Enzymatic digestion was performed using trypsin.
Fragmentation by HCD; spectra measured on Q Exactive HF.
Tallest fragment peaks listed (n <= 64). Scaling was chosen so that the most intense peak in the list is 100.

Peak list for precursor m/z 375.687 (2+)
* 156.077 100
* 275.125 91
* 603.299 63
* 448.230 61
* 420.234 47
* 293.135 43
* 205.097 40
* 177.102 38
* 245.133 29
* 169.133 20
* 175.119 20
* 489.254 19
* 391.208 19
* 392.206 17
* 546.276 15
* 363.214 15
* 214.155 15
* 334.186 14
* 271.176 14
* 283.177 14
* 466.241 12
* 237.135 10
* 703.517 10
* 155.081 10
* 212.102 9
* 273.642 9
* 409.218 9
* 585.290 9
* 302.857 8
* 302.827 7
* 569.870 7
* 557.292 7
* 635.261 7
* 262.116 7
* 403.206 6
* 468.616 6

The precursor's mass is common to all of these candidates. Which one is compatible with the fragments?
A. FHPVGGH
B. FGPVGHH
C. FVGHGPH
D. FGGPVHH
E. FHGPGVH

(D)

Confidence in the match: 99%
Peak annotations: 155.081 (int. GP), 156.077 (y1), 177.102 (a2), 205.097 (b2), 212.102 (int. GGP), 237.135 (int. VH), 245.133 (y4^2), 262.116 (b3), 273.642 (y5^2), 275.125 (y2-18), 293.135 (y2), 334.186 (int. PVH), 391.208 (int. GPVH), 392.206 (y3), 489.254 (y4), 546.276 (y5), 603.299 (y6)